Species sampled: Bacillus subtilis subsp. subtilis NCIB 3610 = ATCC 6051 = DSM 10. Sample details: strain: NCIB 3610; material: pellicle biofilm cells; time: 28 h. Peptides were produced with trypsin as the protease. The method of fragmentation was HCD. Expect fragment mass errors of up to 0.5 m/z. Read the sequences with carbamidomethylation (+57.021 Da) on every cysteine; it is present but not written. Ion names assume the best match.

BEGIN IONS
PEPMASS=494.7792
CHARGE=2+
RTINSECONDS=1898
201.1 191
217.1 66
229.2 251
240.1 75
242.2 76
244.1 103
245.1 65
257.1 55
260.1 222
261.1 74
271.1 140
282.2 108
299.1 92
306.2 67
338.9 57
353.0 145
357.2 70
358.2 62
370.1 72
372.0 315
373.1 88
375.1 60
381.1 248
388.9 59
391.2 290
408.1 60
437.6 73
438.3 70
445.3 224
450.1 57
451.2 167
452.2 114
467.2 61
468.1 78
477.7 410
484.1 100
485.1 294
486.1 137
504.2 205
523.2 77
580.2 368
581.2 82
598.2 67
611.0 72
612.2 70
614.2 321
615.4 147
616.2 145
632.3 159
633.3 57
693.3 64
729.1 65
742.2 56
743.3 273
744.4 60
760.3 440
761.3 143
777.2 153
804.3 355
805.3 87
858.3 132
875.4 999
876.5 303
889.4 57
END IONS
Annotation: y(2) (260.1); y(3) (391.2); y(4) (504.2); y(5) (632.3); y(6) (760.3); y(7) (875.4); y(7)²⁺ (438.3); b(2) (229.2); b(3) (357.2); b(4) (485.1); b(5) (598.2); y(2)-H2O (242.2); y(6)-NH3 (743.3); y(7)-NH3 (858.3); b(4)-H2O (467.2); b(4)-NH3 (468.1); b(5)-H2O (580.2); a(2) (201.1); y(5) M+1 (633.3); y(6)-NH3 M+1 (744.4); y(6) M+1 (761.3); y(7) M+1 (876.5)
Best match: IDQQLMIK, firm
Modifications: none | Backbone bonds with an ion: 6 of 7 | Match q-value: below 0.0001 | Species: Bacillus subtilis